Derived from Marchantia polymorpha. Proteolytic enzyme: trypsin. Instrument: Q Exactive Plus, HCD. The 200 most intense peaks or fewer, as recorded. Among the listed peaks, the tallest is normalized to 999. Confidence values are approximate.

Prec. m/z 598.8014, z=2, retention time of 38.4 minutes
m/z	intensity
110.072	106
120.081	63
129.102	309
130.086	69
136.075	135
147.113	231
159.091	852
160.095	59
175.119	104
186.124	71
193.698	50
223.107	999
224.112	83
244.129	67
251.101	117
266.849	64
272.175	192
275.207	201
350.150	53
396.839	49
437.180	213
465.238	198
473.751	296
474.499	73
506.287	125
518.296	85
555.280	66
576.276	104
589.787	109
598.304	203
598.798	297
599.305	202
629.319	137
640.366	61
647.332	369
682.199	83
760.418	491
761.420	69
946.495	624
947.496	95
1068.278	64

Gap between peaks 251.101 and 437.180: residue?
Observed 186.079, residue mass 186.079, matched to tryptophan (W).

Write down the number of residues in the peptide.
Number of residues: 9.

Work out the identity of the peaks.
147.113 → y1
275.207 → y2
518.296 → y4
647.332 → y5
760.418 → y6
946.495 → y7
473.751 → y7++
555.280 → y8++
251.101 → b2
437.180 → b3
129.102 → y1-H2O
130.086 → y1-NH3
629.319 → y5-H2O
465.238 → y7-NH3++
223.107 → a2
589.787 → precursor-H2O++
598.798 → precursor++
244.129 → int. DK
350.150 → int. YW
136.075 → immonium Y
159.091 → immonium W
160.095 → immonium W isotope
224.112 → a2 isotope
599.305 → precursor++ isotope
761.420 → y6 isotope
947.496 → y7 isotope

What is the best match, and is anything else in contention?
SYWIEQDKK
Reliability: 99%

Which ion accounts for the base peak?
Peak m/z 223.107 -> a2: the first 2 residues (SY), charge 1+, minus CO.

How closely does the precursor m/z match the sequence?
Theory gives m/z 598.8009; the error is then +0.8 ppm.